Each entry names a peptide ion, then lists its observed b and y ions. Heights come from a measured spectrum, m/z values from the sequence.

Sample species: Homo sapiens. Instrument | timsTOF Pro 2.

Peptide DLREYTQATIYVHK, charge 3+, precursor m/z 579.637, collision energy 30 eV
284.1717: 52 y2
453.7194: 63 b7(2+)
489.2380: 62 b8(2+)
539.7618: 70 b9(2+)
546.3035: 21 y4
659.3875: 27 y5
677.3253: 81 b5
760.4352: 63 y6
778.3730: 100 b6
831.4723: 19 y7
906.4316: 43 b7
959.5309: 14 y8
977.4687: 68 b8
1078.5164: 37 b9
1453.7322: 23 b12

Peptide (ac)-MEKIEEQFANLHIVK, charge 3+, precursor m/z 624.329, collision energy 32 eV
362.2292: 96 y6(2+)
431.1959: 50 b3
465.7155: 63 b7(2+)
471.2820: 78 y8(2+)
496.3242: 46 y4
544.2800: 66 b4
609.4083: 57 y5
664.3539: 53 y11(2+)
673.3225: 61 b5
720.8959: 54 y12(2+)
723.4512: 8 y6
756.8612: 72 b12(2+)
784.9434: 51 y13(2+)
794.4883: 100 y7
802.3651: 24 b6
813.4033: 39 b13(2+)
849.4647: 46 y14(2+)
930.4237: 47 b7
941.5567: 46 y8
1069.6152: 40 y9
1077.4921: 33 b8

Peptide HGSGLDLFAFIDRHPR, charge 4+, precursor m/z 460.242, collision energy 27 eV
397.2250: 13 y6(2+)
470.7592: 53 y7(2+)
506.2778: 100 y8(2+)
567.2521: 37 b6
579.8007: 91 b11(2+)
680.3362: 48 b7
793.4427: 37 y6
827.4046: 26 b8
1011.5483: 12 y8

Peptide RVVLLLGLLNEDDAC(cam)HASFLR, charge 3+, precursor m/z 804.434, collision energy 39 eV
522.3035: 71 y4
538.7507: 68 y9(2+)
581.4133: 39 b5
593.3406: 18 y5
717.8069: 76 y12(2+)
730.3995: 100 y6
751.5189: 15 b7
859.4017: 72 y15(2+)
864.6029: 15 b8
890.4301: 55 y7
945.4987: 17 b17(2+)
961.4672: 43 y8
977.6870: 38 b9
1029.0278: 83 y18(2+)
1076.4941: 17 y9
1191.5211: 31 y10
1320.5637: 62 y11
1660.7748: 39 y14

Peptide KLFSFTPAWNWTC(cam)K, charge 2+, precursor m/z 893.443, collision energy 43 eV
242.1863: 53 b2
307.1435: 84 y2
389.2547: 58 b3
408.1911: 100 y3
476.2867: 87 b4
594.2704: 68 y4
623.3552: 71 b5
708.3134: 20 y5
724.4028: 70 b6
892.4927: 80 b8
894.3927: 55 y6
965.4298: 57 y7
1062.4825: 75 y8
1078.5720: 87 b9
1163.5303: 78 y9
1397.6307: 42 y11
1479.7419: 22 b12
1544.6991: 49 y12
1657.7832: 48 y13

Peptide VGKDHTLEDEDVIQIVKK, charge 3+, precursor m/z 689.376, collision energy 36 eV
275.2078: 43 y2
308.2130: 36 y5(2+)
364.7551: 65 y6(2+)
374.2762: 32 y3
414.2893: 50 y7(2+)
440.7298: 38 b8(2+)
487.3603: 35 y4
498.2433: 35 b9(2+)
536.3240: 76 y9(2+)
537.2780: 30 b5
562.7646: 46 b10(2+)
593.8375: 42 y10(2+)
615.4188: 100 y5
620.2780: 66 b11(2+)
638.3256: 34 b6
658.3588: 46 y11(2+)
669.8123: 21 b12(2+)
726.3542: 63 b13(2+)
728.5029: 40 y6
751.4097: 21 b7
765.4247: 28 y13(2+)
790.3835: 40 b14(2+)
827.5713: 47 y7
833.9542: 39 y14(2+)
846.9256: 47 b15(2+)
880.4523: 22 b8
891.4677: 36 y15(2+)
942.5983: 26 y8
955.5151: 9 y16(2+)
984.0258: 17 y17(2+)
995.4792: 17 b9
1124.5219: 18 b10
1186.6677: 36 y10
1239.5488: 29 b11
1315.7103: 23 y11
1338.6172: 11 b12
1579.7599: 12 b14

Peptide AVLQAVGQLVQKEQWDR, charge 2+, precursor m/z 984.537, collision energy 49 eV
412.2554: 65 b4
483.2926: 59 b5
582.3610: 53 b6
639.3824: 81 b7
733.3264: 72 y5
767.4410: 53 b8
861.4213: 55 y6
880.5251: 47 b9
979.5935: 41 b10
989.4799: 100 y7
1088.5483: 62 y8
1201.6324: 70 y9
1329.6909: 62 y10
1386.7124: 55 y11
1485.7809: 43 y12
1678.9275: 19 b15

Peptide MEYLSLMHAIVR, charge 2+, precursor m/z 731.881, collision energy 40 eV
261.0904: 89 b2
424.1537: 57 b3
458.3085: 35 y4
595.3674: 51 y5
624.2698: 50 b5
726.4080: 58 y6
737.3538: 37 b6
839.4920: 25 y7
926.5240: 7 y8
1005.4532: 48 b8
1039.6082: 63 y9
1076.4904: 52 b9
1189.5745: 26 b10
1202.6714: 45 y10
1288.6428: 39 b11
1331.7140: 100 y11

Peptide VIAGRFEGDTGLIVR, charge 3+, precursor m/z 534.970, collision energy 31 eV
387.2714: 23 y3
557.3770: 25 y5
658.4246: 48 y6
660.3569: 20 y12(2+)
695.8755: 100 y13(2+)
752.4175: 23 y14(2+)
773.4516: 14 y7
830.4519: 20 b8
830.4730: 37 y8
945.4789: 23 b9
1106.5841: 14 y10
1216.6321: 27 b12

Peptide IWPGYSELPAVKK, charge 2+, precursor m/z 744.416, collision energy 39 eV
300.1707: 100 b2
374.2762: 50 y3
542.3661: 27 y5
784.4927: 39 y7
833.3828: 53 b7
871.5247: 50 y8
1034.5880: 35 y9
1043.5197: 37 b9
1091.6095: 37 y10
1188.6624: 48 y11

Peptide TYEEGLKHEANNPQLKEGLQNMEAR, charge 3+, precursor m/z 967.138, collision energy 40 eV
265.1183: 8 b2
748.3406: 67 y6
757.3932: 59 y13(2+)
821.4040: 17 b7
926.9630: 100 b16(2+)
1047.4888: 25 y9
1104.0530: 68 y19(2+)
1175.5837: 31 y10
1386.6284: 47 b12